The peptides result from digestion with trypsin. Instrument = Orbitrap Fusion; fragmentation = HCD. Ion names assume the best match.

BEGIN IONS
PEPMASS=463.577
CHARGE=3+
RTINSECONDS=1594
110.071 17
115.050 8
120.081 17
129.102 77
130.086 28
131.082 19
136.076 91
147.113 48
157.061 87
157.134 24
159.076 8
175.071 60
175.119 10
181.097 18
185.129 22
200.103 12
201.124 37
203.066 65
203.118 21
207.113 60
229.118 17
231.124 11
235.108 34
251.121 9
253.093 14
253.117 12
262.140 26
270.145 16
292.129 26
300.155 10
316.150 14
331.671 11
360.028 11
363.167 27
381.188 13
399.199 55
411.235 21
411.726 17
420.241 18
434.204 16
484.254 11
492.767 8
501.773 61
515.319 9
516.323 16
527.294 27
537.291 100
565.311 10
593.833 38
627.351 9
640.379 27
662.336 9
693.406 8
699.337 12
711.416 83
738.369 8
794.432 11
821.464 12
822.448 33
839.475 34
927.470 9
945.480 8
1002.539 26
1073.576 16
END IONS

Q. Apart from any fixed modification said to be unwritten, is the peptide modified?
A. No, nothing to report.

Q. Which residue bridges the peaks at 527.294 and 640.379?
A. That is a gap of 113.085, so it matches leucine or isoleucine (L/I) (residue mass 113.084).

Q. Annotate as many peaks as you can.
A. immonium H = 110.071 | y1-H2O = 129.102 | y1-NH3 = 130.086 | immonium Y = 136.076 | y1 = 147.113 | int. IA-CO = 157.134 | a2 = 175.071 | int. IA = 185.129 | y3 2+ = 200.103 | int. DI-CO = 201.124 | b2 = 203.066 | int. AY-CO = 207.113 | int. DI = 229.118 | int. AY = 235.108 | int. HD = 253.093 | y2 = 262.140 | int. YQ = 292.129 | int. DIA = 300.155 | b3 = 316.150 | int. AYQ = 363.167 | y3-H2O = 381.188 | y3 = 399.199 | y7-H2O 2+ = 411.235 | y7-NH3 2+ = 411.726 | y7 2+ = 420.241 | int. AYQA = 434.204 | y8-H2O 2+ = 492.767 | y8 2+ = 501.773 | y4 = 527.294 | y9 2+ = 537.291 | y10 2+ = 593.833 | y5 = 640.379 | y6-H2O = 693.406 | y6 = 711.416 | y7-H2O = 821.464 | y7-NH3 = 822.448 | y7 = 839.475 | y8 = 1002.539 | y9 = 1073.576

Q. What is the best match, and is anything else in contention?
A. SDIAYQALKHDK
Match probability: 99%

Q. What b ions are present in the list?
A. b2 and b3.

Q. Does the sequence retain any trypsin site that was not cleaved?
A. Yes, 1; the enzyme did not cut after K9.